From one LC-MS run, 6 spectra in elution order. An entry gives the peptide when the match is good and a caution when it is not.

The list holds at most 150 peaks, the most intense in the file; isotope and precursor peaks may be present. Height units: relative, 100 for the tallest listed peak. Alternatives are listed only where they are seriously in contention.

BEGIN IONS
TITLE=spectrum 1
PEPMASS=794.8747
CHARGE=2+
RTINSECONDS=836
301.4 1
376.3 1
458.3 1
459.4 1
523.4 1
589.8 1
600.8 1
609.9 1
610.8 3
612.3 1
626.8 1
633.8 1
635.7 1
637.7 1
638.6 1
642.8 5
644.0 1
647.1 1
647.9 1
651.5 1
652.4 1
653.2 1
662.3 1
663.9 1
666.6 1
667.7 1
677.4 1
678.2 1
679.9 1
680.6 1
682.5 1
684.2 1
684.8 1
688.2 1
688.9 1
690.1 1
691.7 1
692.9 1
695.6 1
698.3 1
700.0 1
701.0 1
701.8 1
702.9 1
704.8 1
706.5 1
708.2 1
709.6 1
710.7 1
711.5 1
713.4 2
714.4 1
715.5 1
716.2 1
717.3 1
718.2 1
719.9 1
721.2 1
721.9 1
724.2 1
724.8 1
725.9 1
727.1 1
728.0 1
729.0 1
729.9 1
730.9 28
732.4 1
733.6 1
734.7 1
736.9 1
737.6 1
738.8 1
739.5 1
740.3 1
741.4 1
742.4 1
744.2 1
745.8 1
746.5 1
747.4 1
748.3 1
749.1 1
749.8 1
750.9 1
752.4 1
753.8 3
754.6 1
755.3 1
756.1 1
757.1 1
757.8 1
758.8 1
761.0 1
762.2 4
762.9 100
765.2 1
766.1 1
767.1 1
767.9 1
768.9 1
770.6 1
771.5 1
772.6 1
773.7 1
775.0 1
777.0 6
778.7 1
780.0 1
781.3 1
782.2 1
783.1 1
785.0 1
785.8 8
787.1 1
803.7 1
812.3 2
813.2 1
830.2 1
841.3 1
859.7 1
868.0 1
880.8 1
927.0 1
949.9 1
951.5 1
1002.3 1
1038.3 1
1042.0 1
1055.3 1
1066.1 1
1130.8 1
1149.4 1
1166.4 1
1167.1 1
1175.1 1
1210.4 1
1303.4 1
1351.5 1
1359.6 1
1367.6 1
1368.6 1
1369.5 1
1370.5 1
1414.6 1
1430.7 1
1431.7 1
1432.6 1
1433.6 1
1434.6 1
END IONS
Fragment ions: 642.8 -> y6^2 | 785.8 -> prec-H2O^2
Putative peptide: [+42.0106]-M[+15.9949]DK[+229.1629]DC[+57.0215]EM[+15.9949]K[+229.1629] (prob. 90%)
Elemental formula: C58[13C]8H111N13[15N]2O23S3
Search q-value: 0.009
Source protein: Methylated-DNA--protein-cysteine methyltransferase (MGMT, P16455)

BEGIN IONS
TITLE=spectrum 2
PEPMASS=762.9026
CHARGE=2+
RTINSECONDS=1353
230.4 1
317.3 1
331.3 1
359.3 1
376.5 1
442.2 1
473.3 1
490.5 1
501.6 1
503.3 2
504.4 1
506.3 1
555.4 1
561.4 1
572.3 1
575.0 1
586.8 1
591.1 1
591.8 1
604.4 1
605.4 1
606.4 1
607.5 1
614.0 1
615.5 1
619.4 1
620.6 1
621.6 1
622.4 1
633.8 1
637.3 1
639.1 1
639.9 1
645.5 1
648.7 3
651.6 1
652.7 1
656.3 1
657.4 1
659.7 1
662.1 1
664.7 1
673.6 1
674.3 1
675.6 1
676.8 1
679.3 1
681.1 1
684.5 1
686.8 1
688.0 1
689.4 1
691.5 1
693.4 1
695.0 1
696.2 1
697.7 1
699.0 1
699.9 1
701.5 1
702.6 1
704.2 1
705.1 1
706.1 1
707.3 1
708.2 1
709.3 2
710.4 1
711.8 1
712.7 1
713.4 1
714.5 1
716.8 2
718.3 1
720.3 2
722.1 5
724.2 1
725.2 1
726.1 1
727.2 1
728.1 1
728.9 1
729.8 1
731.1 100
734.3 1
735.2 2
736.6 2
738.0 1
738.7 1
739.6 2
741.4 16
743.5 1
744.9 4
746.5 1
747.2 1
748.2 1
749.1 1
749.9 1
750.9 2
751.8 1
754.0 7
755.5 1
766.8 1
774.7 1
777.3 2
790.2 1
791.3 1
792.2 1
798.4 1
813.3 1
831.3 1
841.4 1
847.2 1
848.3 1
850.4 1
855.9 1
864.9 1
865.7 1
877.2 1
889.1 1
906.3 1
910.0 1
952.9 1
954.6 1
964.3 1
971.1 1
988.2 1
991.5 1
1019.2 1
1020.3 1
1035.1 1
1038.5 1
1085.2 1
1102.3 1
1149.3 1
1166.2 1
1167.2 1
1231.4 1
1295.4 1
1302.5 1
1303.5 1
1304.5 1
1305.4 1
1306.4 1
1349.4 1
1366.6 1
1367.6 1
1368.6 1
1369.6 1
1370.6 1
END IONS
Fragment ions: 720.3 -> a4 | 754.0 -> prec-H2O^2
Putative peptide: [+229.1629]-EM[+15.9949]IEESANK[+229.1629] (prob. 90%)
Elemental formula: C58[13C]8H111N13[15N]2O23S
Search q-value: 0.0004
Source protein: Cell division control protein 45 homolog (CDC45, O75419)

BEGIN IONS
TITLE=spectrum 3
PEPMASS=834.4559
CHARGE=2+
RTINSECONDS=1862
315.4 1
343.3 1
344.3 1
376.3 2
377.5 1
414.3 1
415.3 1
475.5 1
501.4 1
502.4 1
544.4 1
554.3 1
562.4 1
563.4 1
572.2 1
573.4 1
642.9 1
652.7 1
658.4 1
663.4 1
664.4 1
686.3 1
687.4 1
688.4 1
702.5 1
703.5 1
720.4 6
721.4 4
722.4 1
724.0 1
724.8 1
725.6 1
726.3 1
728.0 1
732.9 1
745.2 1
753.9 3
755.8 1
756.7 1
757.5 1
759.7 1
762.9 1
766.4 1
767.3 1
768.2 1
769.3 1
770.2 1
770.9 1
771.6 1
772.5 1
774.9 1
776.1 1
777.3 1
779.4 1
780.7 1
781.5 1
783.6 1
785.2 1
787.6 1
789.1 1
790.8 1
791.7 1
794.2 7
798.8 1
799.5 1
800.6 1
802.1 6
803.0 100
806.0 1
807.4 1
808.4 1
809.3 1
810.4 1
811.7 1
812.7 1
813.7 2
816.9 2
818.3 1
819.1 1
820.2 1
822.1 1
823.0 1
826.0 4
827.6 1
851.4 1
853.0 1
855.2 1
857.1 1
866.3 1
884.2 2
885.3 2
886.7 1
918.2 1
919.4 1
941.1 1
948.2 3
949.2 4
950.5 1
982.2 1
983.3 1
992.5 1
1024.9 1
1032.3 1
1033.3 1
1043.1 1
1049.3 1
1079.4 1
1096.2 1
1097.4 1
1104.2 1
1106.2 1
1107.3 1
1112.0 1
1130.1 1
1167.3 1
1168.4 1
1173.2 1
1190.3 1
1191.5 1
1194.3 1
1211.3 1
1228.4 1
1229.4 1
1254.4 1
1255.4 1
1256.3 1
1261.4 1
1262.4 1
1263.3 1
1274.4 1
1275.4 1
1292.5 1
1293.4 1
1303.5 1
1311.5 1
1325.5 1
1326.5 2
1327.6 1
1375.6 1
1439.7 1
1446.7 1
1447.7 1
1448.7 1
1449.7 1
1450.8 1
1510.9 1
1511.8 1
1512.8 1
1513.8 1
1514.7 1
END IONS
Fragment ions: 376.3 -> y1 | 377.5 -> y1 iso1 | 720.4 -> y5
Putative peptide: [+229.1629]-IASANM[+15.9949]DGTSVK[+229.1629] (prob. 90%)
Elemental formula: C64[13C]8H124N16[15N]2O24S
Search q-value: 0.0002
Source protein: Low-density lipoprotein receptor-related protein 2 (LRP2, P98164)

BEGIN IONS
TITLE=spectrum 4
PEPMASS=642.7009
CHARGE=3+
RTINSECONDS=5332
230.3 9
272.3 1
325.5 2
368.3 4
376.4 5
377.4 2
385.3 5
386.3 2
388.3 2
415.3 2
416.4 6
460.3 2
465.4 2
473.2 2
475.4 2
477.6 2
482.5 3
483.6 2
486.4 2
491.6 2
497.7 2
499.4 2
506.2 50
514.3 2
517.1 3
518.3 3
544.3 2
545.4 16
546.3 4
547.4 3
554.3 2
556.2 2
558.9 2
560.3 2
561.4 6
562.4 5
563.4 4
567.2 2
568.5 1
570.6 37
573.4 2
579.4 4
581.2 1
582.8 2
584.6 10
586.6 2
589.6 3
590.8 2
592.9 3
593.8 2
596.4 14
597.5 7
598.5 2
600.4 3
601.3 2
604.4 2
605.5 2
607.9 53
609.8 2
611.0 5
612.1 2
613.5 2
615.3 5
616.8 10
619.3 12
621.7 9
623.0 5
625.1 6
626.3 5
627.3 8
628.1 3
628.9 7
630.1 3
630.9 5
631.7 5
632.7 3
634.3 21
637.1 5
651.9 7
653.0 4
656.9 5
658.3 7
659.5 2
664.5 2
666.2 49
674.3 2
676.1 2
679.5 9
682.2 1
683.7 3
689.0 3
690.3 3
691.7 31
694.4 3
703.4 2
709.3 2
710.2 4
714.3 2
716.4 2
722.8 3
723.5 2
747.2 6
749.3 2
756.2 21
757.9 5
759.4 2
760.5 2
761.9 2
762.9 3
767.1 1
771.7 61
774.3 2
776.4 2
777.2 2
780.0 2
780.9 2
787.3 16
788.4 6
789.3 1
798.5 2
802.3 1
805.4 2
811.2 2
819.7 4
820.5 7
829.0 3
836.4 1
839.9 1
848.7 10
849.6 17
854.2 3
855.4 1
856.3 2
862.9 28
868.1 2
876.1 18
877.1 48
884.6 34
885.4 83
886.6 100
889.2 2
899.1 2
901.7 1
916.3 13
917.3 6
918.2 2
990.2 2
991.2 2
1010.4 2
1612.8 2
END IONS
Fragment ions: 385.3 -> y3 | 386.3 -> y3 iso1 | 416.4 -> b1 | 506.2 -> y7^2 | 545.4 -> b2 | 546.3 -> b2 iso1 | 570.6 -> y8^2 | 596.4 -> y5 | 597.5 -> y5 iso1 | 658.3 -> b3 | 666.2 -> b7^2 | 691.7 -> y10^2 | 714.3 -> b8^2 | 756.2 -> y11^2 | 771.7 -> b9^2 | 787.3 -> b4 | 788.4 -> b4 iso1 | 916.3 -> b5 | 917.3 -> b5 iso1
Putative peptide: [+229.1629]-WELEEGK[+229.1629]PNPLR (prob. 99%)
Elemental formula: C82[13C]8H142N20[15N]2O24
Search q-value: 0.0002
Source protein: Chromatin remodeling regulator CECR2 (CECR2, Q9BXF3)

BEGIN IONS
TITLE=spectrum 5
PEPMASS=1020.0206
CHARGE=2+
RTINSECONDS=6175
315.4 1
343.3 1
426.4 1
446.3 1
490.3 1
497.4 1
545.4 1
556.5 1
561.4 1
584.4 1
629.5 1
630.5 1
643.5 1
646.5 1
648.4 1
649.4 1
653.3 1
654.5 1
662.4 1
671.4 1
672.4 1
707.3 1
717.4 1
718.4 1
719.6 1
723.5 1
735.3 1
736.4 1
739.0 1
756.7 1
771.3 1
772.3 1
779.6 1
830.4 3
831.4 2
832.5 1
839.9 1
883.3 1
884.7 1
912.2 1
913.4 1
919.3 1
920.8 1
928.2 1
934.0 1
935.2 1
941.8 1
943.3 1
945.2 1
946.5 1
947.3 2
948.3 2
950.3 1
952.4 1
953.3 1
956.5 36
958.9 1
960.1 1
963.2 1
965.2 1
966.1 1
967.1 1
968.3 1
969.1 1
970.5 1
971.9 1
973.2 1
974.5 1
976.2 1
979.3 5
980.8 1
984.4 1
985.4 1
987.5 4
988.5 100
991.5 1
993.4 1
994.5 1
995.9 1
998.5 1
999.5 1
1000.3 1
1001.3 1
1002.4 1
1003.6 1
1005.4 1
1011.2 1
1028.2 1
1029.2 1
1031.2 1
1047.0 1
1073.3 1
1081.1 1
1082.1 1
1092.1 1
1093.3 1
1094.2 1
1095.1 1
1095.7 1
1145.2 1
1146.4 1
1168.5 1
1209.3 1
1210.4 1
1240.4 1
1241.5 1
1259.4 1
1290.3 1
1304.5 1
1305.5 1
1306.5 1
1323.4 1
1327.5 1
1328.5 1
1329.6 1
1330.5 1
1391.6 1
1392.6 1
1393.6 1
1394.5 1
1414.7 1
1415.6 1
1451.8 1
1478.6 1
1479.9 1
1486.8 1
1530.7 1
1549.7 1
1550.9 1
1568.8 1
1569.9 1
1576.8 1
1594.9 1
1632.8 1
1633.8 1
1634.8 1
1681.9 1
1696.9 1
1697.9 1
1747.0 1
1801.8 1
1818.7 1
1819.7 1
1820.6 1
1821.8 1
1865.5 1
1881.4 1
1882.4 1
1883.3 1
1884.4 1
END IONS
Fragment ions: 830.4 -> y8 | 947.3 -> b7 | 948.3 -> b7 iso1
Putative peptide: [+229.1629]-IM[+15.9949]ASSPDM[+15.9949]DLATVSALR (prob. 60%) or other (prob. 40%)

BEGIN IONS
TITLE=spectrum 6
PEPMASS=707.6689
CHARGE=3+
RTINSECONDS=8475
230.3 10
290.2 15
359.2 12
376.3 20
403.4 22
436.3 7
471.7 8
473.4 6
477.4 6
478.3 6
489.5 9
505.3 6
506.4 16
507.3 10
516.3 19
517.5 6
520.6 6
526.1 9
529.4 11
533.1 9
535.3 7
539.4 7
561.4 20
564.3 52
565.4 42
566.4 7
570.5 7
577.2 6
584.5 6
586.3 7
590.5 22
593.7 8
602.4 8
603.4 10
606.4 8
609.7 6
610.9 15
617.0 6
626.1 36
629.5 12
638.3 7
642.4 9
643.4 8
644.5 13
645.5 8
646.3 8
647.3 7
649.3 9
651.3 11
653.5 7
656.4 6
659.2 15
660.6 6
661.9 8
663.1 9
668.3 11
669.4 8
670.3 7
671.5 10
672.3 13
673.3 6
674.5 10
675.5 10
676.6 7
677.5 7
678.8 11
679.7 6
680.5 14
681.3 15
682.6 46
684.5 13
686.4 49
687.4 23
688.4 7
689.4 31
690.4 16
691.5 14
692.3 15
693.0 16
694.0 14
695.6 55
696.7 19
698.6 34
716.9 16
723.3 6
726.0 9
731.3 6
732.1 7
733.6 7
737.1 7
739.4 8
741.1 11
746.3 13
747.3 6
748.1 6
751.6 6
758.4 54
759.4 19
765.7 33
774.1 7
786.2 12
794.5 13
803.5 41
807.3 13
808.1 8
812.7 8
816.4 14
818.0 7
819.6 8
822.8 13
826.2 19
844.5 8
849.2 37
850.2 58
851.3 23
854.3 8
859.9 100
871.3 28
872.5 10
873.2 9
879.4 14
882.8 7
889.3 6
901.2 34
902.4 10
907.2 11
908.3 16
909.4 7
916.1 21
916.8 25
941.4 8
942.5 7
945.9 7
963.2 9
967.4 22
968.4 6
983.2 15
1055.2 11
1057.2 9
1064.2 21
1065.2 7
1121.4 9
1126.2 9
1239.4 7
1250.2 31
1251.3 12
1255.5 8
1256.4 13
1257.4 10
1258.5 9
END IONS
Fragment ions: 436.3 -> y7^2 | 516.3 -> y4 | 517.5 -> y4 iso1 | 529.4 -> y9^2 | 610.9 -> y10^2 | 626.1 -> b8^2 | 668.3 -> y11^2 | 682.6 -> b9^2 | 758.4 -> y6 | 759.4 -> y6 iso1 | 786.2 -> b4 | 803.5 -> b11^2 | 807.3 -> y13^2 | 859.9 -> b12^2 | 871.3 -> y7 | 901.2 -> b5 | 1064.2 -> b6 | 1065.2 -> b6 iso1 | 1121.4 -> b7 | 1250.2 -> b8 | 1251.3 -> b8 iso1
Putative peptide: [+229.1629]-YDDYDYGEINQLLDR (prob. 99%)
Elemental formula: C91[13C]4H138N21[15N]O33
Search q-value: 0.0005
Source protein: Sestrin-1 (SESN1, Q9Y6P5)

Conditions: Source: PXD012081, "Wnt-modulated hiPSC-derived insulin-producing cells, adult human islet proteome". The sample was obtained from Homo sapiens. Sample details: run type: fraction series; material: hiPSC-derived pancreatic endocrine cells and adult pancreatic islets (mixed in TMT pool); extract: basic pH reversed-phase peptide fraction. Digestion protease: trypsin. Fragment spectra were generated by CID and measured on Orbitrap Fusion. Low-resolution MS/MS; allow 0.5 m/z on fragment masses.